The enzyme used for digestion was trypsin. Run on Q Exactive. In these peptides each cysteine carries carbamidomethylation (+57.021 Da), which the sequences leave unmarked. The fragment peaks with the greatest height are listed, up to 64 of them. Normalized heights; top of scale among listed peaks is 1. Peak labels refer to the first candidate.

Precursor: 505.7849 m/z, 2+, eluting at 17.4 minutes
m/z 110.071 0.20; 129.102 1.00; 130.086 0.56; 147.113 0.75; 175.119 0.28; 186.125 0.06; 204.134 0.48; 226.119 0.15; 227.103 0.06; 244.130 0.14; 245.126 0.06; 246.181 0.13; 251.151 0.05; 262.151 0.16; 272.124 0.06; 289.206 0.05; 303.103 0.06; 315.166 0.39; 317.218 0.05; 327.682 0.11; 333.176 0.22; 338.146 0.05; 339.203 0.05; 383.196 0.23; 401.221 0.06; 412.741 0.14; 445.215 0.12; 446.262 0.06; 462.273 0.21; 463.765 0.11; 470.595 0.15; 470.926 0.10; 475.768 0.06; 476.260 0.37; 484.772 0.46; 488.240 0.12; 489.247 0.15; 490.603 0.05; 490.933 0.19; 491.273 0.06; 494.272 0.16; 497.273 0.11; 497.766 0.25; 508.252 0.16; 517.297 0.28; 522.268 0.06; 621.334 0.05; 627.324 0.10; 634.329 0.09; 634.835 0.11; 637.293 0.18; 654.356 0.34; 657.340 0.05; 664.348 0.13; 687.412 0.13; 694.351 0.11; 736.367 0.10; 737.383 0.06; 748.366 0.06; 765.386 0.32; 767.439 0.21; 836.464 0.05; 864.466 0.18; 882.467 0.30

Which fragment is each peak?
y1 +K: 147.113
y2 +V: 246.181
y3 +A: 317.218
y4 +E: 446.262
y5 +A: 517.297
y6 +H: 654.356
y6++: 327.682
y7 +I: 767.439
y8 +D: 882.467
b2 +KD: 244.130
b4 +IH: 494.272
b6 +AE: 694.351
b7 +A: 765.386
b7++: 383.196
y1-H2O: 129.102
y1-NH3: 130.086
b2-H2O: 226.119
b2-NH3: 227.103
b3-H2O: 339.203
b4-H2O: 476.260
b7-NH3: 748.366
p-NH3++: 497.273
int(IH): 251.151
int(AEA): 272.124
int(HAE): 338.146
H immonium: 110.071

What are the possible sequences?
#1 KDIHAEAVK | 0.99

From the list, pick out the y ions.
y1, y2, y3, y4, y5, y6, y7 and y8.

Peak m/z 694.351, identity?
The identity of the m/z 694.351 peak is b6: the first 6 residues (KDIHAE), charge 1+.